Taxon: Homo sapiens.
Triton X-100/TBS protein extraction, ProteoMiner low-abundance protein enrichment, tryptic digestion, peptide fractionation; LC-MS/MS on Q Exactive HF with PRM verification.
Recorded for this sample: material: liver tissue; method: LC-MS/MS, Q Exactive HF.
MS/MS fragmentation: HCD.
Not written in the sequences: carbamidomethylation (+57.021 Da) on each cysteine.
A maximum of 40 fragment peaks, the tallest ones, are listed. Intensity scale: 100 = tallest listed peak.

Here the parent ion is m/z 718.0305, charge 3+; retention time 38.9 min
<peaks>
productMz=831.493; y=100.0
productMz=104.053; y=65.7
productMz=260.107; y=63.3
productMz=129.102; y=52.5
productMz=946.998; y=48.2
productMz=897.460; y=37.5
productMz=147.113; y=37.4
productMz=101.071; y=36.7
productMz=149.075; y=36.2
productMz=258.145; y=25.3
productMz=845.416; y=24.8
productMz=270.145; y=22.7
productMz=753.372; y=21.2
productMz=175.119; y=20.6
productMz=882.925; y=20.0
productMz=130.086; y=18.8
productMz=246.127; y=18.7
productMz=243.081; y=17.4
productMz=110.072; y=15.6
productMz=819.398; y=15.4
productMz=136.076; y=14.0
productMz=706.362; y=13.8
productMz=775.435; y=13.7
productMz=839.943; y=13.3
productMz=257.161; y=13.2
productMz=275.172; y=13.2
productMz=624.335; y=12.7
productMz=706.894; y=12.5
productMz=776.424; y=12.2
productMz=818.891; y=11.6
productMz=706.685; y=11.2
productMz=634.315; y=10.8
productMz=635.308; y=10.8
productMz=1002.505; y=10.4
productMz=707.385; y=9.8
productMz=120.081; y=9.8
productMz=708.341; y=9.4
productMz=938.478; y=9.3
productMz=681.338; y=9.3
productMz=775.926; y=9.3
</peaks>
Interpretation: MQVDEHARPQTTLEQLQK (confidence 99%)
Molecular formula: C90H150N28O31S
Calculated mass: 2151.0743 Da
Matched intensity: 59%
Backbone bonds with an ion: 9 of 17
Order taken from the database: M1-Q2, A7-E14
Peaks accounted for: y1+ = 147.113, y2+ = 275.172, y12++ = 706.894, y13++ = 775.435, y14++ = 839.943, y15++ = 897.460, y16++ = 946.998, b2+ = 260.107, b14++ = 818.891, b15++ = 882.925, y1-H2O+ = 129.102, y1-NH3+ = 130.086, y2-H2O+ = 257.161, y2-NH3+ = 258.145, y16-NH3++ = 938.478, y17-NH3++ = 1002.505, b2-NH3+ = 243.081, imm(Q) = 101.071, imm(M) = 104.053, imm(H) = 110.072, b14++ isotope = 819.398